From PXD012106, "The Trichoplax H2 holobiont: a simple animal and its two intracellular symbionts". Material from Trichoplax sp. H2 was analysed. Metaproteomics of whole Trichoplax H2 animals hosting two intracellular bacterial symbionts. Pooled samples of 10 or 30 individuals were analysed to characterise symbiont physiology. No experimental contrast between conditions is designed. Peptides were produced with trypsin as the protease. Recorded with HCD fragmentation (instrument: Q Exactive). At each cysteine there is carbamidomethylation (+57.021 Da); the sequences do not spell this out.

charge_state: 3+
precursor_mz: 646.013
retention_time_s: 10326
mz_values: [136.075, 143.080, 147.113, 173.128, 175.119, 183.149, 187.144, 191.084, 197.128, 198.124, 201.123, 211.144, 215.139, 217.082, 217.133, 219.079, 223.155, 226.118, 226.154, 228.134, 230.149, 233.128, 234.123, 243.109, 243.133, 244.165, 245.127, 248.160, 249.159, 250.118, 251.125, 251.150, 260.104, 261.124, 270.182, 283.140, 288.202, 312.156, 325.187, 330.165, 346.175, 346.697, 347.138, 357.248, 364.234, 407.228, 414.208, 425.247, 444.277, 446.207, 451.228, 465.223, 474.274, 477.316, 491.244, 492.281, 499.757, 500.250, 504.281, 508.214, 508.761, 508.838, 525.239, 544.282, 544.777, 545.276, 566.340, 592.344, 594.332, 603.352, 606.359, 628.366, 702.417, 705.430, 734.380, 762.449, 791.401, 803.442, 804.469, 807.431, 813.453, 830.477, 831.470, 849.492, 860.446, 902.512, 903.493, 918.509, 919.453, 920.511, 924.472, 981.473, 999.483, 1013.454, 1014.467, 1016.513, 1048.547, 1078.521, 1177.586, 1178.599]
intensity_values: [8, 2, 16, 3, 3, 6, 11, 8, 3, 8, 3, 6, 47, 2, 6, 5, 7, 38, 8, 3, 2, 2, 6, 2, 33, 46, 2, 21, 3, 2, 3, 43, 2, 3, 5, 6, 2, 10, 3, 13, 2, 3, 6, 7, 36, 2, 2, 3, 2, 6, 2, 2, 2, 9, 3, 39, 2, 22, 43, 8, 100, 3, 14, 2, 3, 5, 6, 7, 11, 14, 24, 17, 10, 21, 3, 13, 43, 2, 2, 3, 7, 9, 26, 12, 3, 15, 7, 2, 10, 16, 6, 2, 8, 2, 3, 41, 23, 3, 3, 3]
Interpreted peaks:
y1: 147.113
internal PQ-CO: 198.124
internal PF-CO: 217.133
a2: 223.155
internal PQ: 226.118
y2-H2O: 230.149
internal NQ: 243.109
internal PF: 245.127
y2: 248.160
b2: 251.150
internal PQG: 283.140
internal PFT: 346.175
b3: 364.234
b8²⁺: 425.247
y8-H2O²⁺: 451.228
y4-H2O: 474.274
b4: 477.316
y4: 492.281
y9-H2O²⁺: 499.757
y9-NH3²⁺: 500.250
y9²⁺: 508.761
internal PQGNQ: 525.239
y10²⁺: 544.282
b5: 606.359
b6: 705.430
y6: 734.380
b7: 762.449
y7: 791.401
b8-H2O: 831.470
b9-H2O: 902.512
y8: 919.453
b9: 920.511
y9-NH3: 999.483
y9: 1016.513
Possible identities:
1) LHIIEVGSAPQGNQPFTK - very strong, 99%
Mods: none | Intensity explained: 55% | Bond coverage: 14 of 17 | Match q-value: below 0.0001 | Protein: Clathrin heavy chain (TRIADDRAFT_51044, B3SAN9) | Protein positions: 230-247
Another precursor seems to contribute: IESMQVVPYPK (2+), giving b2 243.133, y2 244.165, b3 330.165, y3 407.228, y4 504.281, y5 603.352, y6 702.417, y7 830.477, y9 1048.547, y10 1177.586